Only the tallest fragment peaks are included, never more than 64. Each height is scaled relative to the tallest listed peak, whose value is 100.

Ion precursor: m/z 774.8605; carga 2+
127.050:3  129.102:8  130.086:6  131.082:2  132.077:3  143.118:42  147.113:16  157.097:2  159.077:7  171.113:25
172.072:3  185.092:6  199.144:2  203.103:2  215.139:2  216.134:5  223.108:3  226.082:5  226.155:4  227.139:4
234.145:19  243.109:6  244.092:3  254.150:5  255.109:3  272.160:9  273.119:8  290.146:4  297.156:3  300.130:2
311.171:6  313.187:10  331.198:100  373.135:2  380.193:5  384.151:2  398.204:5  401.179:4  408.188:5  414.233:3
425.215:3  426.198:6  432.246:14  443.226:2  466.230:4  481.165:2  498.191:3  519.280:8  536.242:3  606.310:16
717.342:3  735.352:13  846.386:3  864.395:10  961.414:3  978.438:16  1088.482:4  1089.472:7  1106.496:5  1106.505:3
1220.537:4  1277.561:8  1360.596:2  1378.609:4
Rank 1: GLTGNQNEESSTPSK, 90%; else TNINYQEPEESPK, 5%
Chemical formula: C61H101N19O28
Matched intensity: 88%
Cleavages seen: 13 of 14
Measured neutral mass: 1547.706 Da
Order not shown by the fragments: G1-L2
Assigned peaks for the leading candidate:
- 147.113: y1
- 234.145: y2
- 331.198: y3
- 432.246: y4
- 519.280: y5
- 606.310: y6
- 735.352: y7
- 864.395: y8
- 978.438: y9
- 1106.496: y10
- 1220.537: y11
- 1277.561: y12
- 1378.609: y13
- 171.113: b2
- 272.160: b3
- 443.226: b5
- 129.102: y1-H2O
- 130.086: y1-NH3
- 216.134: y2-H2O
- 313.187: y3-H2O
- 414.233: y4-H2O
- 717.342: y7-H2O
- 846.386: y8-H2O
- 961.414: y9-NH3
- 1088.482: y10-H2O
- 1089.472: y10-NH3
- 1360.596: y13-H2O
- 254.150: b3-H2O
- 311.171: b4-H2O
- 425.215: b5-H2O
- 426.198: b5-NH3
- 143.118: a2
- 131.082: int. TG-CO
- 157.097: int. PS-CO
- 159.077: int. TG
- 172.072: int. GN
- 185.092: int. PS
- 215.139: int. LT
- 226.082: int. NE-H2O
- 243.109: int. NQ
- 244.092: int. NE
- 255.109: int. TGN-H2O
- 273.119: int. TGN
- 300.130: int. GNQ
- 373.135: int. NEE
- 401.179: int. TGNQ

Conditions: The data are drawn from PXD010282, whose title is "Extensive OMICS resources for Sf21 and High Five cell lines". Species listed for the study: Spodoptera frugiperda and Trichoplusia ni. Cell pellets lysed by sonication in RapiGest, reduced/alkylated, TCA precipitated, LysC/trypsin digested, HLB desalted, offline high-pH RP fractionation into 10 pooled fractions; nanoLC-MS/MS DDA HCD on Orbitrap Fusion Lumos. Sample details: strain: Sf21; material: cells; extract: tryptic peptides, high pH reversed-phase prefractionated; method: MaxQuant Andromeda peak list, HCD FTMS. Protease for the digest: trypsin. Note that fragments of known charge are reported as if singly charged.